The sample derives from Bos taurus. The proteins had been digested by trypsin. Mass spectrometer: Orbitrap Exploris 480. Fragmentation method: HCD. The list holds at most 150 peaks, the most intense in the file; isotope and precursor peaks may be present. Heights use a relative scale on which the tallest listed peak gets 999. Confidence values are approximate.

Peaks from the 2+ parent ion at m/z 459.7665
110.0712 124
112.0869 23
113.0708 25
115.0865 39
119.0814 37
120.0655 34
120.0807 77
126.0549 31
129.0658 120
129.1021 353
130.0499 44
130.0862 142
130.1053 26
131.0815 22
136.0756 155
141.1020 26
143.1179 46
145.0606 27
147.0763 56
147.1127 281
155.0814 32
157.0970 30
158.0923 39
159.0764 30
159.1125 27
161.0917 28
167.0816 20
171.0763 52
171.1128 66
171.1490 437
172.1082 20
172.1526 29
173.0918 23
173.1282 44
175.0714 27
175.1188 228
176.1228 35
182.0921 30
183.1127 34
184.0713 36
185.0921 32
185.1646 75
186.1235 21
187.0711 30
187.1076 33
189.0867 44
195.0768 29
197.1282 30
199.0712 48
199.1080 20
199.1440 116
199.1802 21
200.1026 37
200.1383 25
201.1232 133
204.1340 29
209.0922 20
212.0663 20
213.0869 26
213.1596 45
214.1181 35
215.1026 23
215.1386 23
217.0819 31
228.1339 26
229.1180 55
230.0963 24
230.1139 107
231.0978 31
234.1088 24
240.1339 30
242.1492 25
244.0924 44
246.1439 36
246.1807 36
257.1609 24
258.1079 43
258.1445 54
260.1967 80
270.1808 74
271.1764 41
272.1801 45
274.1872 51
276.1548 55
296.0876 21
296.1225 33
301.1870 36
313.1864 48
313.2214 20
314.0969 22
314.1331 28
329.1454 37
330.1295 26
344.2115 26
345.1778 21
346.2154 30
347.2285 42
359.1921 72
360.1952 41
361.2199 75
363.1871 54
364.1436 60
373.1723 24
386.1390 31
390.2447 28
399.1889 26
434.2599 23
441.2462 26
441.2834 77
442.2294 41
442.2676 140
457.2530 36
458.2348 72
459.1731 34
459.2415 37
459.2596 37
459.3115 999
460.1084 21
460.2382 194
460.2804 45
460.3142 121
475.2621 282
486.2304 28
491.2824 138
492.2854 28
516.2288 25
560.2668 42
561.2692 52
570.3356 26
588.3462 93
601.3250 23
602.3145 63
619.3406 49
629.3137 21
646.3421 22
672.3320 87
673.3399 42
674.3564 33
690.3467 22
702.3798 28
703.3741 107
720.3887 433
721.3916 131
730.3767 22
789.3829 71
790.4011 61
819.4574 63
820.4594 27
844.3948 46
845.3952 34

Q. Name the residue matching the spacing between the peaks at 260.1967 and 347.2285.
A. The gap amounts to 87.0318; the matching residue is serine (S) at residue mass 87.0320.

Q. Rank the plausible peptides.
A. VVTQGSSLK 0.99

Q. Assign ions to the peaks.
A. y1-H2O 129.1021, y1-NH3 130.0862, y1-H2O iso1 130.1053, y1 147.1127, a2 171.1490, a2 iso1 172.1526, b2 199.1440, y5²⁺ 246.1439, y2 260.1967, internal GSSL 345.1778, y3 347.2285, y4 434.2599, y5 491.2824, y5 iso1 492.2854, y6-H2O 601.3250, y6-NH3 602.3145, y6 619.3406, y7-H2O 702.3798, y7 720.3887, y7 iso1 721.3916, y8 819.4574, y8 iso1 820.4594